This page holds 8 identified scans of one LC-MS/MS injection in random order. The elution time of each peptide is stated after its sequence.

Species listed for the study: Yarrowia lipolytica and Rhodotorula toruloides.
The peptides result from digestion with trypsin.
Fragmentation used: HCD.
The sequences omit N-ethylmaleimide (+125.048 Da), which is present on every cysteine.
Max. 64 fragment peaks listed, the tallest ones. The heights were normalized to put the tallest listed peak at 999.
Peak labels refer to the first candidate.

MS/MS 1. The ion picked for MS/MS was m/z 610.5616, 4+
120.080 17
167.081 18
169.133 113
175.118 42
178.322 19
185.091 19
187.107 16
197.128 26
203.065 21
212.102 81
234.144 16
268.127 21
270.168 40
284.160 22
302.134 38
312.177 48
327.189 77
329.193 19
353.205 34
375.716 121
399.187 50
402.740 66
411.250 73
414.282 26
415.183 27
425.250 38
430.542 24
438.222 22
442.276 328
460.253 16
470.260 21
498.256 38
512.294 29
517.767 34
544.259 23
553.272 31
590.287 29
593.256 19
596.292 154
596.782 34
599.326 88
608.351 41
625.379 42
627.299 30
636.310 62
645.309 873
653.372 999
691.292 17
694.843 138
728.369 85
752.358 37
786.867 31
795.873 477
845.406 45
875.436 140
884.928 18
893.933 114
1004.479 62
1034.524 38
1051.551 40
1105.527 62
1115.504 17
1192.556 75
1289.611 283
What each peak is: 653.372 b6, 645.309 y11++, 795.873 y14++, 442.276 b4, 1289.611 y11, 596.292 y16+++, 875.436 y7, 694.843 y12++, 375.716 b7++, 893.933 y16++, 169.133 internal PV-CO, 599.326 y5, 728.369 y6, 212.102 internal PN, 327.189 b6++, 1192.556 y10, 411.250 y3, 636.310 y11-H2O++, 1105.527 y9, 1004.479 y8, 399.187 internal PVSD, 312.177 y2, 845.406 y15++, 625.379 a6, 175.118 y1, 270.168 b5++, 1051.551 b10, 498.256 internal PVSDV, 425.250 b8++, 1034.524 b10-NH3, 302.134 internal VSD, 752.358 y13++, 596.782 y10++, 517.767 b10-NH3++, 786.867 y14-H2O++, 553.272 y9++, 512.294 y4, 415.183 internal PSTE, 197.128 internal PV, 414.282 a4, 430.542 y11+++, 544.259 y9-H2O++, 438.222 y7++, 284.160 internal PVS, 203.065 internal SD, 329.193 b3, 185.091 internal PS, 167.081 internal PS-H2O, 884.928 y16-H2O++, 120.080 immonium F, 691.292 internal PSTEFE, 187.107 internal VS, 460.253 b9-NH3++
Candidate peptides:
- RTALPNPVSDVPSTEFESTVHR (firm, 99%)
Recorded at 58.3 min

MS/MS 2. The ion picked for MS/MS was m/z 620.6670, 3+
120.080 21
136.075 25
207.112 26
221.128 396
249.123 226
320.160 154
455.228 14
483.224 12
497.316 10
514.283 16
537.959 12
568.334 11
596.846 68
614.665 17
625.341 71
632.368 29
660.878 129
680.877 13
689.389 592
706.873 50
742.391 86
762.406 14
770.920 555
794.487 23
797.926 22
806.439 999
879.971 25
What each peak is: 806.439 y16++, 689.389 y14++, 770.920 y15++, 221.128 a2, 249.123 b2, 320.160 b3, 660.878 y13++, 596.846 y11++, 632.368 y12++, 879.971 y17++, 136.075 immonium Y, 794.487 y7, 797.926 y16-NH3++, 120.080 immonium F, 614.665 p-H2O+++, 514.283 y15+++, 762.406 y15-NH3++, 455.228 a4, 680.877 y14-NH3++, 483.224 b4, 537.959 y16+++, 568.334 y10++, 497.316 y4
Candidate peptides:
- TFAYGGAGQGRPVTPPRK (firm, 99%)
Recorded at 29.1 min

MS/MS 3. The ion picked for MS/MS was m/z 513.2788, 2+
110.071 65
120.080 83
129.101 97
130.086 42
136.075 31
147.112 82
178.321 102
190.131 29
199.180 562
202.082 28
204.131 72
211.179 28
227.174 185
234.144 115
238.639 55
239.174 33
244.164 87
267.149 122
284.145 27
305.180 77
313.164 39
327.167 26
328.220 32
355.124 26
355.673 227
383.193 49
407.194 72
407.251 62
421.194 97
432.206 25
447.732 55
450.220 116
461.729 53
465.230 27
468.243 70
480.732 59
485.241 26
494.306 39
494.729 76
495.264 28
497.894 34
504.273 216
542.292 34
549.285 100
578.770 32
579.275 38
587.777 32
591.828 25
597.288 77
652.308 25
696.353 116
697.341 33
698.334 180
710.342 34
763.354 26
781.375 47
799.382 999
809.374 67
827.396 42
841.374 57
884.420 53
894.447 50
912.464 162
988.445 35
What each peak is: 799.382 y7, 199.180 a2, 504.273 p-H2O++, 227.174 b2, 698.334 y6, 912.464 y8, 129.101 y1-H2O, 147.112 y1, 597.288 y5, 305.180 y3, 204.131 y2, 468.243 y4, 447.732 y8-H2O++, 894.447 y8-H2O, 781.375 y7-H2O, 130.086 y1-NH3, 579.275 y5-H2O, 328.220 b3, 136.075 immonium Y
Candidate peptides:
- LLTTEYTGK (firm, 99%)
Recorded at 34.8 min

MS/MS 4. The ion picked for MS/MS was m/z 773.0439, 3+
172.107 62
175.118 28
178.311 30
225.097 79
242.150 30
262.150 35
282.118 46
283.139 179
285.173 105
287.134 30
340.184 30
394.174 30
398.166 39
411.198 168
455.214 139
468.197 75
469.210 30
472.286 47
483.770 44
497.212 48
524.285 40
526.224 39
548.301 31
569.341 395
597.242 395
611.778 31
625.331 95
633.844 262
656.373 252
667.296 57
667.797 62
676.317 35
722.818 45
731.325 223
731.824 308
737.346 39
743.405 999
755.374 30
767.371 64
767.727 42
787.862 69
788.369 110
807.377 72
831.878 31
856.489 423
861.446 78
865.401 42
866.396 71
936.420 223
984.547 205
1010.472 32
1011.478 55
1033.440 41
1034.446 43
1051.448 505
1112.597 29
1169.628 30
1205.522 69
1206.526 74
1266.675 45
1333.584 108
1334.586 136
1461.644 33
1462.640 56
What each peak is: 743.405 y7, 1051.448 b9, 856.489 y8, 597.242 b5, 569.341 y5, 731.824 b13++ isotope, 633.844 y12++, 656.373 y6, 731.325 b13++, 936.420 b8, 984.547 y9, 283.139 internal PGQ, 411.198 internal PGQQ, 455.214 internal PLED, 1334.586 b12 isotope, 788.369 b14++ isotope, 1333.584 b12, 285.173 y5++, 625.331 y12-NH3++, 225.097 b2, 468.197 b4, 1206.526 b11 isotope, 807.377 b7, 866.396 b16-NH3++, 1205.522 b11, 787.862 b14++, 767.371 p-NH3+++, 667.797 b12++ isotope, 667.296 b12++, 1462.640 b13 isotope, 472.286 y4, 282.118 b3, 722.818 b13-NH3++, 1266.675 y12, 483.770 y9-H2O++, 1034.446 b9-H2O isotope, 1033.440 b9-H2O, 524.285 internal PGQQI, 526.224 b9++, 398.166 internal DPGQ, 262.150 y2, 1461.644 b13, 340.184 internal EPL, 242.150 internal QI, 1169.628 y11, 1112.597 y10, 175.118 y1
Candidate peptides:
- SHGWEPLEDPGQQISSPPLSR (firm, 99%)
Recorded at 62.2 min

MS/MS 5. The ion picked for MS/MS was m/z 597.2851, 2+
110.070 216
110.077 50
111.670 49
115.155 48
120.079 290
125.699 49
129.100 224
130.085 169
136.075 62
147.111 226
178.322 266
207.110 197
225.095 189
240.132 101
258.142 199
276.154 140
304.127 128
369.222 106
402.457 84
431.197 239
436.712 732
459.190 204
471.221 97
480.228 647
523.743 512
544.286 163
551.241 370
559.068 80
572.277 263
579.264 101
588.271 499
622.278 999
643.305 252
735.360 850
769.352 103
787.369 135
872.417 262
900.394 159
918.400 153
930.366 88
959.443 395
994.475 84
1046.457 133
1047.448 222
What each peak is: 622.278 y6, 735.360 y7, 436.712 y8++, 480.228 y9++, 523.743 y10++, 588.271 p-H2O++, 959.443 y9, 551.241 y5, 120.079 immonium F, 572.277 b5, 872.417 y8, 643.305 b6, 431.197 a4, 147.111 y1, 129.100 y1-H2O, 1047.448 b10, 110.070 immonium H, 459.190 b4, 258.142 y2-H2O, 207.110 a2, 225.095 internal SH, 130.085 y1-NH3, 900.394 b9-H2O, 918.400 b9, 276.154 y2, 787.369 b8, 304.127 b3-H2O, 769.352 b8-H2O, 471.221 y9-H2O++
Candidate peptides:
- FSSHLAGSMEK (firm, 99%)
Recorded at 27.9 min

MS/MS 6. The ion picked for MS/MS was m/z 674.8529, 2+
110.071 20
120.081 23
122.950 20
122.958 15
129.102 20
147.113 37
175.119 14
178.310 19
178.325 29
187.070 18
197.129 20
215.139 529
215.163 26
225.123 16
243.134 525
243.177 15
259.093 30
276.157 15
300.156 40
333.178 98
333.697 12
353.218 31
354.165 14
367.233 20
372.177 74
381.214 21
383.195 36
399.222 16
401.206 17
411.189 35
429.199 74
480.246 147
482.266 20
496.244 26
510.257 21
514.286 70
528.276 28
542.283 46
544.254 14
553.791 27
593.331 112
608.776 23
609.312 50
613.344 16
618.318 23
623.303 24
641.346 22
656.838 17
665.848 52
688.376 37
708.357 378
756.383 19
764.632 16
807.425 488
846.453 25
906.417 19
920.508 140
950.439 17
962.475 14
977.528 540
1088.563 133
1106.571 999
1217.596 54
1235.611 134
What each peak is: 1106.571 y10, 977.528 y9, 215.139 a2, 243.134 b2, 807.425 y7, 708.357 y6, 480.246 y4, 920.508 y8, 1235.611 y11, 1088.563 y10-H2O, 593.331 y5, 333.178 y3, 372.177 b3, 429.199 b4, 514.286 a5, 1217.596 y11-H2O, 665.848 p-H2O++, 609.312 y11-H2O++, 542.283 b5, 300.156 internal EGL, 147.113 y1, 411.189 b4-H2O, 259.093 internal EE, 553.791 y10++, 120.081 immonium F, 618.318 y11++, 641.346 b6, 129.102 y1-H2O, 756.383 b7, 187.070 internal EG, 401.206 a4, 399.222 internal EGLV, 225.123 b2-H2O, 276.157 y2, 354.165 b3-H2O
Candidate peptides:
- LEEGLVDIFGEK (firm, 99%)
Recorded at 79.1 min

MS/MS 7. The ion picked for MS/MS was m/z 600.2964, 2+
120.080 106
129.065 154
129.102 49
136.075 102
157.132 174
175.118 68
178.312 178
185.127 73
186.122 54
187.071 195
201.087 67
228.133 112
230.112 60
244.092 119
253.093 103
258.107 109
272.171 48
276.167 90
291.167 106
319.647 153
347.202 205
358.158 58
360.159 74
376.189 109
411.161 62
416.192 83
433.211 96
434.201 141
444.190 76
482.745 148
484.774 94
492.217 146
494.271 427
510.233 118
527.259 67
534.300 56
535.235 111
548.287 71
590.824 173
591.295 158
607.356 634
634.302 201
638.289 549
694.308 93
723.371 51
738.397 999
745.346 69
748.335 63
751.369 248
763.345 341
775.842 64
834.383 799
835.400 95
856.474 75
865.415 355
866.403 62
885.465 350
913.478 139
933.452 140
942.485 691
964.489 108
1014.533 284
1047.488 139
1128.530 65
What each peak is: 738.397 y6, 942.485 y8, 607.356 y5, 494.271 y4, 885.465 y7, 347.202 y3, 591.295 p-H2O++, 129.065 b2, 244.092 internal GEG, 258.107 b3, 120.080 immonium F, 276.167 y2, 444.190 b5-H2O, 175.118 y1, 527.259 y9-H2O++, 230.112 a3
Candidate peptides:
- AGEGFMLFATR (firm, 99%)
Recorded at 73.8 min

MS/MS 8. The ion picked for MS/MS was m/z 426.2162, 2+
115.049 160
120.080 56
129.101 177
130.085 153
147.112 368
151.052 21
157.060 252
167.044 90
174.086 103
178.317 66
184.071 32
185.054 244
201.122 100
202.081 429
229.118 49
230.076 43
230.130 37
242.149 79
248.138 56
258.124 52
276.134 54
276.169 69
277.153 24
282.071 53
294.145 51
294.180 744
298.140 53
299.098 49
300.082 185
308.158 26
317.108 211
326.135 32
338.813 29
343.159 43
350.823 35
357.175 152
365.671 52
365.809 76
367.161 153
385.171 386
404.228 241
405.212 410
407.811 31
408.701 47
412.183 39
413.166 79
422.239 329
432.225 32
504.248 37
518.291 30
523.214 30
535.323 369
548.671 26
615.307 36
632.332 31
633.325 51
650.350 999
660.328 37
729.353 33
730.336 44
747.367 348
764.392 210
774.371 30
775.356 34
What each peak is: 650.350 y5, 294.180 y2, 202.081 b2, 405.212 y3-NH3, 535.323 y4, 147.112 y1, 747.367 y6-NH3, 422.239 y3, 185.054 b2-NH3, 404.228 y3-H2O, 317.108 b3, 764.392 y6, 300.082 b3-NH3, 129.101 y1-H2O, 130.085 y1-NH3, 357.175 internal DLQ, 174.086 a2, 201.122 internal DL-CO, 242.149 internal LQ, 413.166 b4-NH3, 276.169 y2-H2O, 248.138 internal QF-CO, 120.080 immonium F, 276.134 internal QF, 633.325 y5-NH3, 299.098 b3-H2O, 229.118 internal DL, 230.076 internal ND, 343.159 internal NDL, 412.183 b4-H2O, 184.071 b2-H2O, 632.332 y5-H2O, 518.291 y4-NH3, 277.153 y2-NH3
Candidate peptides:
- SNDLQFK (firm, 99%)
Recorded at 30.5 min